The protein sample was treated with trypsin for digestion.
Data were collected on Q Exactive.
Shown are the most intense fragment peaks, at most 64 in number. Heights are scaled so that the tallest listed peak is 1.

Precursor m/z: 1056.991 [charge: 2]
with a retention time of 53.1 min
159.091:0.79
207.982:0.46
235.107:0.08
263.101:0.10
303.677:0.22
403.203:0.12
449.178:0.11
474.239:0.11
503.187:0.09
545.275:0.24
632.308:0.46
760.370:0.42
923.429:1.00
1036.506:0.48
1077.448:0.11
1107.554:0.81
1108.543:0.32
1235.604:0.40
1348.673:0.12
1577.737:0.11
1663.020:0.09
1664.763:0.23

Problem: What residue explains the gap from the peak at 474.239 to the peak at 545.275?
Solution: The gap equals 71.036 and corresponds to alanine (A), which has a residue mass of 71.037.

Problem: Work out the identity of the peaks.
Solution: 403.203 (y3 +NNR) | 474.239 (y4 +A) | 545.275 (y5 +A) | 632.308 (y6 +S) | 760.370 (y7 +Q) | 923.429 (y8 +Y) | 1036.506 (y9 +L) | 1107.554 (y10 +A) | 1235.604 (y11 +Q) | 1348.673 (y12 +L) | 1577.737 (y15 +GGD) | 1664.763 (y16 +S) | 263.101 (b2 +DF) | 449.178 (b3 +W) | 1077.448 (b10) | 235.107 (a2) | 159.091 (imm W)

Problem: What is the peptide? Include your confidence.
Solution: {"DFWSGGDLQALYQSAANNR": "secure, 99%"}

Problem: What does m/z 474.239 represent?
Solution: The identity of the m/z 474.239 peak is y4: the last 4 residues (ANNR), charge 1+.